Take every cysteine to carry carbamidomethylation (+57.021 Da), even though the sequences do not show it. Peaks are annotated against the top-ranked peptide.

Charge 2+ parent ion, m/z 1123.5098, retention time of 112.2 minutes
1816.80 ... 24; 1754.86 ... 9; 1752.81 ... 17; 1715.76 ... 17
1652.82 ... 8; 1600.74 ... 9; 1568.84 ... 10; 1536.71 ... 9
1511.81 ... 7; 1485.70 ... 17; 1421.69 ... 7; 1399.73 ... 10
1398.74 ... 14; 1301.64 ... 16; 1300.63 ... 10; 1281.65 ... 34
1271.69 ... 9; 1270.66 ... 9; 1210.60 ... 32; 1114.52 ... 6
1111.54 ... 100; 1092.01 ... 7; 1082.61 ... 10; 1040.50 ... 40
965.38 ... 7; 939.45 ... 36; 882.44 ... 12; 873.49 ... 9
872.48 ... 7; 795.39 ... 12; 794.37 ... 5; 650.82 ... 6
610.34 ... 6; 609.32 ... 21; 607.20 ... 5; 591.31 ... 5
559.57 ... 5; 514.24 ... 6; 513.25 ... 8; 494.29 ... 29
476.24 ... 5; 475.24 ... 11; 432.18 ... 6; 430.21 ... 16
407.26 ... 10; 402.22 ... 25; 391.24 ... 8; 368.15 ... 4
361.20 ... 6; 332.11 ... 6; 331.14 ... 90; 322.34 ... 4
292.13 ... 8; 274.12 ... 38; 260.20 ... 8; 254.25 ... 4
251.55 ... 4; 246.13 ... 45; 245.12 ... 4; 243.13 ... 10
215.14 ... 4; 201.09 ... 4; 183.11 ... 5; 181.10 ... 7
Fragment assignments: y2 260.20; y3 407.26; y4 494.29; y5 609.32; y6 795.39; y7 882.44; y8 939.45; y9 1040.50; y10 1111.54; y11 1210.60; y12 1281.65; y14 1485.70; y15 1600.74; y16 1715.76; y17 1816.80; b2 274.12; b3 331.14; b4 430.21; b9 965.38; y5-H2O 591.31; y17-CH4SO 1752.81; b5-H2O 513.25; a2 246.13; a4 402.22; int. TDD 332.11; int. TGSW 432.18
Possible peptides: {"CLGVTDDGM(ox)AVATGSWDSFLK": "99%"}
Modifications: oxidation on M9 | Chemical formula: C96H148N24O34S2 | Bond coverage: 17 of 20 | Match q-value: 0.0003 | Specificity: one end was not made by the enzyme | Residues the ladder does not order: C1-L2, G8-M9, L20-K21

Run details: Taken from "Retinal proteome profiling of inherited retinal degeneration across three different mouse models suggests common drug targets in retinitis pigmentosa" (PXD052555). The sample is from Mus musculus. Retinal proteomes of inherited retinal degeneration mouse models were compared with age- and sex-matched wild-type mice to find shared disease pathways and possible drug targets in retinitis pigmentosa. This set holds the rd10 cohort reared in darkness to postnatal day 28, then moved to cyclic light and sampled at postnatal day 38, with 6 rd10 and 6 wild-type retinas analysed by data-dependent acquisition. The sample: material: retina; genotype: wild type; health: healthy; time: postnatal day 38; setting: dark rearing to postnatal day 28, then cyclic light rearing for 9 days; sex: male. Proteolysis: trypsin. The measurements used Q Exactive as the mass spectrometer and HCD for fragmentation.